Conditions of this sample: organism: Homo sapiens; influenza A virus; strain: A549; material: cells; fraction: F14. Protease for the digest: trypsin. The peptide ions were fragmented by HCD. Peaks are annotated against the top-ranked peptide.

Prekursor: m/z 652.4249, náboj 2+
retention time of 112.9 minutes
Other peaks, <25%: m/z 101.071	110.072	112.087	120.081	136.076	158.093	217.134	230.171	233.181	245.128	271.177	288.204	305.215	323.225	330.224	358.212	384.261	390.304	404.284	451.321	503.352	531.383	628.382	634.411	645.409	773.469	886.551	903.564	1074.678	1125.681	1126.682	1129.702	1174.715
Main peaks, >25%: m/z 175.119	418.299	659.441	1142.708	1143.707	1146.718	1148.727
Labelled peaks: imm. Q at 101.071; imm. R-NH3 at 112.087; imm. F at 120.081; y1-NH3 at 158.093; y1 at 175.119; y2-NH3 at 271.177; y2 at 288.204; cleaved tag at 305.215; internal PFL at 358.212; y3-NH3 at 384.261; a1 at 390.304; b1 at 418.299; b2 at 531.383; y5-NH3 at 628.382; y5 at 645.409; b3 at 659.441; y6 at 773.469; y7 at 886.551; b5 at 903.564
Putative peptide: (+304.21)-LLQPFLLR
Est. probability: 0.99
PTMs: a TMTpro tag on the N-terminus; Elemental formula: C57[13C]7H107N13[15N]2O13; Monoisotopic mass: 1302.8348 Da; Error: +0.3 ppm; Share of listed intensity explained: 44%; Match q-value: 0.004; Protein: Chromodomain-helicase-DNA-binding protein 1-like (CHD1L, Q86WJ1); Protein positions: 253-260; Measured neutral mass: 1302.835 Da; Order taken from the database: P4-F5